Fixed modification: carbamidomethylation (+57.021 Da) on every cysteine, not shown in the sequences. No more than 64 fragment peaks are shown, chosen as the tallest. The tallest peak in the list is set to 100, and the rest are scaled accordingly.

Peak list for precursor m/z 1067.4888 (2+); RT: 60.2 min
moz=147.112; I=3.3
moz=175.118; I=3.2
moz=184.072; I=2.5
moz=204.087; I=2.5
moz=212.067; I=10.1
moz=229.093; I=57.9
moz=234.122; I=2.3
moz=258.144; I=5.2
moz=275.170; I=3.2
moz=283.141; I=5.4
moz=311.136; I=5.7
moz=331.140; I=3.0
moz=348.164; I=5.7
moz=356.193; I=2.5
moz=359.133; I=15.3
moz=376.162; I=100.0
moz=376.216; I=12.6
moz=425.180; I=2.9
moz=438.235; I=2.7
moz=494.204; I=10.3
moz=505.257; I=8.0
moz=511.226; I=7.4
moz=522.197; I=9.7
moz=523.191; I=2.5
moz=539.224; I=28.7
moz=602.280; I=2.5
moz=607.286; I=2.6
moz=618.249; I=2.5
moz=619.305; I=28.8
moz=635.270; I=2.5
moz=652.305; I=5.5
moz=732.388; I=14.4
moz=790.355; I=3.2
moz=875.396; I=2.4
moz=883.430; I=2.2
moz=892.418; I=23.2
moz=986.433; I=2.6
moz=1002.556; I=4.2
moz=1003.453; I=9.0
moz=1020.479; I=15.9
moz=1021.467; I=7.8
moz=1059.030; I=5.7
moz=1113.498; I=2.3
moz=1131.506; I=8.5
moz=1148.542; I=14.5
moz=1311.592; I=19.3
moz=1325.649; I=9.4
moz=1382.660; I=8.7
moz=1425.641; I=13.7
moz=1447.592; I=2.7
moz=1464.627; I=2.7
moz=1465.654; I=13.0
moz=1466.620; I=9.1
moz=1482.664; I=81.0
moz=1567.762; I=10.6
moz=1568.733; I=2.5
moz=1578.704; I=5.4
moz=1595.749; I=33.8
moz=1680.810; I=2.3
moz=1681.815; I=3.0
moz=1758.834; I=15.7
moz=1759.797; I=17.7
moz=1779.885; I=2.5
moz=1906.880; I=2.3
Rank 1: NNFYIGNYQQCINETQK
Match probability: 99%
Mods: only the fixed ones; Theoretical neutral mass: 2132.9586 Da; From protein: Coatomer subunit epsilon (100113719, A0A7M7LJG4); Species: Nasonia vitripennis; Neutral mass: 2132.963 Da
Annotated peaks: 376.162 [b3], 1482.664 [y12], 229.093 [b2], 1595.749 [y13], 619.305 [y5], 539.224 [b4], 892.418 [y7], 1311.592 [y10], 1020.479 [y8], 1758.834 [y14], 359.133 [b3-NH3], 1148.542 [y9], 732.388 [y6], 1425.641 [y11], 1465.654 [y12-NH3], 376.216 [y3], 212.067 [b2-NH3], 522.197 [b4-NH3], 1003.453 [y8-NH3], 1131.506 [y9-NH3], 505.257 [y4], 511.226 [a4], 311.136 [int FY], 348.164 [a3], 652.305 [b5], 1578.704 [y13-NH3], 258.144 [y2-NH3], 147.112 [y1], 275.170 [y2], 425.180 [int NFY], 986.433 [b8], 602.280 [y5-NH3], 875.396 [y7-NH3]

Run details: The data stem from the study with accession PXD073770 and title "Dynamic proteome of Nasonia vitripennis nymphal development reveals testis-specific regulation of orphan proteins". The sample was prepared from Nasonia vitripennis. Digestion: trypsin. Instrument = Q Exactive HF.